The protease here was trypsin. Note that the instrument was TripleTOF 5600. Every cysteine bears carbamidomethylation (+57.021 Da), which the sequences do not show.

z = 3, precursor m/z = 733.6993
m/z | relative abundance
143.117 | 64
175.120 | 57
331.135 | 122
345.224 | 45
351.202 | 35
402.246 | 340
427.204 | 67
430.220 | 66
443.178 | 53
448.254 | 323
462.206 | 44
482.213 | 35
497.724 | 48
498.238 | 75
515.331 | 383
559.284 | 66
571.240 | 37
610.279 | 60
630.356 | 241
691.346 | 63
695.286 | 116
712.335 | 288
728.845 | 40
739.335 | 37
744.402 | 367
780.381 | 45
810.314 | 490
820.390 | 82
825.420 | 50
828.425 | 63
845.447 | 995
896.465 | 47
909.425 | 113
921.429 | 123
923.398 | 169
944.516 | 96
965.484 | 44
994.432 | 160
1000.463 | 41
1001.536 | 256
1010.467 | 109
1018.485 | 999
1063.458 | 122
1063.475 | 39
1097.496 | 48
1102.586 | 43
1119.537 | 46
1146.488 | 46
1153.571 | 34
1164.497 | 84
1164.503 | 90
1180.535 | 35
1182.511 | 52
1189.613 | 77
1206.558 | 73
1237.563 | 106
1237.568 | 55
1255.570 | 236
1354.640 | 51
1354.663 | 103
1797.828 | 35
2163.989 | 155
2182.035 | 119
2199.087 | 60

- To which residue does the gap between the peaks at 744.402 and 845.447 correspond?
  Observed 101.045, residue mass 101.048, matched to threonine (T).

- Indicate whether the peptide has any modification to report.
  No, none to report.

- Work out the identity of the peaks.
  175.120 is y1 +R, 345.224 is y3 +AV, 402.246 is y4 +G, 515.331 is y5 +I, 630.356 is y6 +D, 744.402 is y7 +N, 845.447 is y8 +T, 944.516 is y9 +V, 1001.536 is y10 +G, 1102.586 is y11 +T, 1189.613 is y12 +S, 780.381 is b7, 909.425 is b8 +E, 1010.467 is b9 +T, 1097.496 is b10 +S, 1255.570 is b12 +TG, 1354.640 is b13 +V, 1797.828 is b17, 828.425 is y8-17, 1180.535 is b11-18, 1237.563 is b12-18, 143.117 is a2, 2199.087 is p

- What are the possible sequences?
  1. AVCVVHNETSTGVTNDIGAVR | high

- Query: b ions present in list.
  b7, b8, b9, b10, b12, b13 and b17.

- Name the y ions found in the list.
  y1, y3, y4, y5, y6, y7, y8, y9, y10, y11 and y12.